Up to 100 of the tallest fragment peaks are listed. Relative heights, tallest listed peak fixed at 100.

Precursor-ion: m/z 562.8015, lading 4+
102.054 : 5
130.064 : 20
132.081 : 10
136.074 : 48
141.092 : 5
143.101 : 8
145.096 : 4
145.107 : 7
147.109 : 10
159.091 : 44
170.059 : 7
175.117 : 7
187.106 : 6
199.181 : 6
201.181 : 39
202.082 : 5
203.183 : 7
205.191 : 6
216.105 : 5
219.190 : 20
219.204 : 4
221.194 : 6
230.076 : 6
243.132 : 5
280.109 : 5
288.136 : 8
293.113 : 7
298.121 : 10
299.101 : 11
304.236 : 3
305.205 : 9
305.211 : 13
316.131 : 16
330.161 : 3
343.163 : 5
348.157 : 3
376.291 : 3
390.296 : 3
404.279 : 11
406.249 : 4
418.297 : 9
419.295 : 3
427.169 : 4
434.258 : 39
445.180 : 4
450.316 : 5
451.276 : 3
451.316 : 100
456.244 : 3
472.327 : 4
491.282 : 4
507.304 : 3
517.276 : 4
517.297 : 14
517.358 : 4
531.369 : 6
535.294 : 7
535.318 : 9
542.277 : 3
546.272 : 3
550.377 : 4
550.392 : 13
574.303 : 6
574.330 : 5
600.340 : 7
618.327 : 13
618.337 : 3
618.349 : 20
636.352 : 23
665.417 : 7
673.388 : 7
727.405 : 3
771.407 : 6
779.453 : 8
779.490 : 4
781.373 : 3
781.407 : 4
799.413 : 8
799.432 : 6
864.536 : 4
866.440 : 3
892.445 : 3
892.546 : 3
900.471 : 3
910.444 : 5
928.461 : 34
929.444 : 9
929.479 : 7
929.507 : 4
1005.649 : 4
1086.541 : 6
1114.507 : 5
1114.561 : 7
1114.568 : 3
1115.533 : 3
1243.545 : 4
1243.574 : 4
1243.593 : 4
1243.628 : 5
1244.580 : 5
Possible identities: {"[+304.2054]-ETTYEWELLNDVK[+304.2054]": "very high, 99%"}
Elemental formula: C88[13C]14H158N22[15N]2O32; Calculated monoisotopic mass: 2247.1884 Da; Bond coverage: 11 of 12; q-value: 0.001
Assigned peaks:
* 102.05 = immonium E
* 136.07 = immonium Y
* 159.09 = immonium W
* 202.08 = internal-ND-CO
* 230.08 = internal-ND
* 288.14 = internal-EW-CO
* 293.11 = internal-YE
* 298.12 = internal-EW-H2O
* 305.21 = intact tag
* 316.13 = internal-EW
* 343.16 = internal-LND
* 434.26 = b(1)
* 451.32 = y(1)
* 456.24 = internal-LLND
* 507.30 = a(2)
* 517.30 = b(2)-H2O
* 535.29 = b(2)
* 550.39 = y(2)
* 618.34 = b(3)-H2O
* 636.35 = b(3)
* 665.42 = y(3)
* 779.45 = y(4)
* 781.41 = b(4)-H2O
* 799.41 = b(4)
* 892.55 = y(5)
* 910.44 = b(5)-H2O
* 928.46 = b(5)
* 1243.57 = b(7)
* 1244.58 = b(7) M+1

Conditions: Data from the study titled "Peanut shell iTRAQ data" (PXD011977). Taxon: Arachis hypogaea. The sample: run type: fraction series; material: shell; extract: high-pH reversed-phase peptide fraction; itraq channels: mixed treatment conditions. The peptides come from proteins digested with trypsin. The peptides were measured on TripleTOF 5600.